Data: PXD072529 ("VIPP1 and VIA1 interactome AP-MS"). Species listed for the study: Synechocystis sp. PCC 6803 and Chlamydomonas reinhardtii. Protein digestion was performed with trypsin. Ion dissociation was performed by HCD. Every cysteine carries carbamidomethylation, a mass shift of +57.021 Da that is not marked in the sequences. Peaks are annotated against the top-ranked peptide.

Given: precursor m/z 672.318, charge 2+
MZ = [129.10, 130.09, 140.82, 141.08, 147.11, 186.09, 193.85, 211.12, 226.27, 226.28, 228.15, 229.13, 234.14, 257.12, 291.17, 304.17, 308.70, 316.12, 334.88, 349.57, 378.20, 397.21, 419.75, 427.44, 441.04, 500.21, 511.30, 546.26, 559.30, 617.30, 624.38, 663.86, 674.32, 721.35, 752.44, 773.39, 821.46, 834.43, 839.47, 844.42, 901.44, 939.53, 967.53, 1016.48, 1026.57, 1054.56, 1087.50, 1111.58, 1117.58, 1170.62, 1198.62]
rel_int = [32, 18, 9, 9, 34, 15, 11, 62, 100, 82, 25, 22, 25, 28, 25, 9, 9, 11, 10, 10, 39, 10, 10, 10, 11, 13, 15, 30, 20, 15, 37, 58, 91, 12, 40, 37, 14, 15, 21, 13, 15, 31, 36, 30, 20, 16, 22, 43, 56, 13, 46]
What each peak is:
y1-H2O+: 129.10
y1-NH3+: 130.09
y1+: 147.11
b3+: 186.09
a4+: 229.13
b4+: 257.12
b7+: 500.21
y8+: 546.26
y9+: 617.30
y10+: 674.32
y11+: 773.39
y12+: 844.42
y13+: 901.44
y14+: 1016.48
y15+: 1087.50
Ranked matches: {"AGGAADGAVGAGGGGGGGK": "99%"}
Chemical formula: C52H86N20O22
Backbone bonds with an ion: 10 of 18
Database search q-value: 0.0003
Source protein: Bacterial surface antigen (D15) domain-containing protein (CHLRE_09g388097v5, A0A2K3DDY0)
Protein's organism: Chlamydomonas reinhardtii
Observed mass: 1342.621 Da
Order not shown by the fragments: A1-G3